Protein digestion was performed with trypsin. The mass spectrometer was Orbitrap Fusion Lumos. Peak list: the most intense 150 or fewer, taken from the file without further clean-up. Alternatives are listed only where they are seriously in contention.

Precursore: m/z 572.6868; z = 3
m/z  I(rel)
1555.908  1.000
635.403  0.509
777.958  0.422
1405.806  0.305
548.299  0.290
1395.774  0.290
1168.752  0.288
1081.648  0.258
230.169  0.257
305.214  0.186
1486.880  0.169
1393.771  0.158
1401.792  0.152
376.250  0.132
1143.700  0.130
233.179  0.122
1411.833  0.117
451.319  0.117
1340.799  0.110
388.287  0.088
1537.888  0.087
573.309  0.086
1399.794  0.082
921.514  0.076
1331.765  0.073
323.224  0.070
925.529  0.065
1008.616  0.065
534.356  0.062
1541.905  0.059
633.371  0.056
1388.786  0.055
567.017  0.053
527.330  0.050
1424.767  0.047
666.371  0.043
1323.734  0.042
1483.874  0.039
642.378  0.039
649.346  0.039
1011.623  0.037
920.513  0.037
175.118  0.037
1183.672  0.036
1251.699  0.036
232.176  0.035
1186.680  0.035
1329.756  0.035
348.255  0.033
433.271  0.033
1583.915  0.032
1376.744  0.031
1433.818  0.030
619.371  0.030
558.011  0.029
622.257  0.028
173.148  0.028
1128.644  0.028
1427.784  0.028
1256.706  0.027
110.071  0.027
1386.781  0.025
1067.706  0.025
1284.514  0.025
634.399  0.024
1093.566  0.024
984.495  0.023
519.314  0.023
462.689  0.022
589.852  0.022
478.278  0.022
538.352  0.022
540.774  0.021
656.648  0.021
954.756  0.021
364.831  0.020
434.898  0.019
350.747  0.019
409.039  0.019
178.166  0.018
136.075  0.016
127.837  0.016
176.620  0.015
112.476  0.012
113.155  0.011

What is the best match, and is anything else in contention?
(+304.21)-AGDTK(+304.21)PSK(+304.21)
ID confidence: 99%

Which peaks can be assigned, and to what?
y1 +K(+304.21) = 451.319; y2 +S = 538.352; y3 +P = 635.403; y4 +K(+304.21) = 1067.706; y4++ = 534.356; y5 +T = 1168.752; y7 +GD = 1340.799; b1 +(+304.21)-A = 376.250; b2 +G = 433.271; b3 +D = 548.299; b4 +T = 649.346; b5 +K(+304.21) = 1081.648; b6++ +P = 589.852; b7++ +S = 633.371; a1 = 348.255; tag ion = 305.214

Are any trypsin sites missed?
No missed sites.

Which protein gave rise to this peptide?
Eukaryotic translation initiation factor 5B (Eif5b, Q05D44), residues 574 to 581.

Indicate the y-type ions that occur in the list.
y1, y2, y3, y4, y5 and y7.